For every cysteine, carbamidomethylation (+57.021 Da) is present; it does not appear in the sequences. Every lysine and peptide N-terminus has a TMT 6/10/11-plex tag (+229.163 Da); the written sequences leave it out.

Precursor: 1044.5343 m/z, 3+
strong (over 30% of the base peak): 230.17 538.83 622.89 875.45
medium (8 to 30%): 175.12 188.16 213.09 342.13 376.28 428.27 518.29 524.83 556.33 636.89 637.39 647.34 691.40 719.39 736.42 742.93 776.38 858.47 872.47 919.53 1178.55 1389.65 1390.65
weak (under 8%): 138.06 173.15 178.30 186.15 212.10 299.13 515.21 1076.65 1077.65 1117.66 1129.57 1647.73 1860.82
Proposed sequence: PTQYKPVPDEEPNSTDVEETLER (99%)
Calculated mass: 3130.5712 Da
Matched intensity: 75%
Cleavages seen: 13 of 22
Protein match: Tropomodulin-1 (Tmod1, P49813)
Taxon: Mus musculus
Measured neutral mass: 3130.581 Da
Order not fixed by the main ion series: P1-T2, P6-V7, P8-D9, P12-N13, S14-D16, T20-E22
Interpreted peaks:
  175.12 y1+
  212.10 int(PN)
  213.09 int(PD)
  230.17 whole tag
  299.13 int(PNS)
  342.13 int(PDE)
  428.27 b2+
  515.21 int(PNSTD)
  518.29 y4+
  538.83 b5++
  556.33 b3+
  636.89 b7++
  637.39 b7++ 13C
  647.34 y5+
  691.40 a4+
  719.39 b4+
  742.93 b9++
  776.38 y6+
  875.45 y7+
  1076.65 b5+
  1077.65 b5+ 13C
  1178.55 y10+
  1389.65 y12+
  1390.65 y12+ 13C
  1647.73 y14+

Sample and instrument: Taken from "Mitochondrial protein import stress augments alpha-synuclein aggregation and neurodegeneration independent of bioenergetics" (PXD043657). Taxonomy: Mus musculus. Experimental condition: material: spinal cord, Triton X-100 insoluble fraction; extract: 0.5% Triton X-100 insoluble fraction. Protein digestion was performed with trypsin. Data acquired on Orbitrap Fusion Lumos.